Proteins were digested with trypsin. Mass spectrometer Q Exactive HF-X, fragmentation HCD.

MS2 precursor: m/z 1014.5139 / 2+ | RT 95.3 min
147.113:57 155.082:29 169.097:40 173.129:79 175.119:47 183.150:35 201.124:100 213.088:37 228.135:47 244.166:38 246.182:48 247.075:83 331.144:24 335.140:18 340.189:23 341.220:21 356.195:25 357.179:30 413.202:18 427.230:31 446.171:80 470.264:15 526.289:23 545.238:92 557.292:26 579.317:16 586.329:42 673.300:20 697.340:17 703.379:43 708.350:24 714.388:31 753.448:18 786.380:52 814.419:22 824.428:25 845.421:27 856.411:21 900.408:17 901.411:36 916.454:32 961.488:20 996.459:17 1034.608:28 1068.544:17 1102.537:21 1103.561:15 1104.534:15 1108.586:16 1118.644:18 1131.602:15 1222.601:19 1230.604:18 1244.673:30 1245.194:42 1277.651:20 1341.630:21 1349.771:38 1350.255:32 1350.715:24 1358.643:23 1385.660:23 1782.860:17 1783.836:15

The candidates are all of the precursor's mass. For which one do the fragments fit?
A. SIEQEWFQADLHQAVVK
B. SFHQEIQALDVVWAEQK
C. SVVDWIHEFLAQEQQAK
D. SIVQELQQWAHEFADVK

The answer is D.

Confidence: firm
Fragment annotation:
y1	147.113
a2	173.129
b2	201.124
y2	246.182
int. IVQ	341.220
int. VQE	357.179
int. IVQE	470.264
b5	557.292
y5	579.317
y6	708.350
y7	845.421
y14-NH3^2+	856.411
y8	916.454
y9	1102.537
y10	1230.604
y11-NH3	1341.630
y11	1358.643
b15	1782.860